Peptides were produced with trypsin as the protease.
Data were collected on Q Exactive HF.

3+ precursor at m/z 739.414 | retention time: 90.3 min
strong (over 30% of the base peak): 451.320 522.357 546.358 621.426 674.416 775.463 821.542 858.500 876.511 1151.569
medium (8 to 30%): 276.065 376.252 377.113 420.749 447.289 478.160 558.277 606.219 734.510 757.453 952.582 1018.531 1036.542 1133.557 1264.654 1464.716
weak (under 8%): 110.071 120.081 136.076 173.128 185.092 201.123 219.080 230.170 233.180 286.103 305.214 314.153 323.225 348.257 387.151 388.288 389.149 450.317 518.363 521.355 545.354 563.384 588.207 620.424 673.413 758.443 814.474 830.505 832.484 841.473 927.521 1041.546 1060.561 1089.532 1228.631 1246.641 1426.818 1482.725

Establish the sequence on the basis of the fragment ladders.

The precursor at m/z 739.414 with charge 3+ has a neutral mass of 2215.220 Da.

Here is the y series, read from the C-terminus and starting from water plus a proton (19.018):
y1 451.320: +432.302 = K(+304.21)
y2 522.357: +71.037 = A
y3 621.426: +99.069 = V
y4 734.510: +113.084 = L/I
y5 821.542: +87.032 = S
y6 952.582: +131.040 = M
End of the y ladder to MH+: 1263.65 = a stretch of undetermined residues

b-ion ladder, read starting at the N-terminus, from a single proton (1.007):
b1 376.252: +375.245 = A with the terminal +304.21
b2 447.289: +71.037 = A
b3 546.358: +99.069 = V
b4 674.416: +128.058 = Q
b5 775.463: +101.047 = T
b6 876.511: +101.048 = T
b7 1036.542: +160.031 = C(+57.02)
b8 1151.569: +115.027 = D
b9 1264.654: +113.085 = L/I
b11 1482.725: +218.071 = a gap that may be A + M(+15.99), or M + S (this step gives no order)

The sequence assigned to this spectrum is [TMTpro]-AAVQTTC[Carbamidomethyl]DLMSLVAK[TMTpro], and its computed mass is 2215.220 Da. Telling L from I takes more than these masses.

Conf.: confident
Assigned peaks: 451.320 y1; 522.357 y2; 621.426 y3; 734.510 y4; 821.542 y5; 952.582 y6; 376.252 b1; 447.289 b2; 546.358 b3; 674.416 b4; 775.463 b5; 876.511 b6; 1036.542 b7; 1151.569 b8; 1264.654 b9; 1482.725 b11; 757.453 b5-H2O; 758.443 b5-NH3; 858.500 b6-H2O; 1018.531 b7-H2O; 1133.557 b8-H2O; 1246.641 b9-H2O; 1464.716 b11-H2O; 348.257 a1; 518.363 a3; 173.128 int(SL-CO); 201.123 int(SL); 219.080 int(MS); 276.065 int(C[Carbamidomethyl]D); 377.113 int(TC[Carbamidomethyl]D); 389.149 int(C[Carbamidomethyl]DL); 478.160 int(TTC[Carbamidomethyl]D); 305.214 whole tag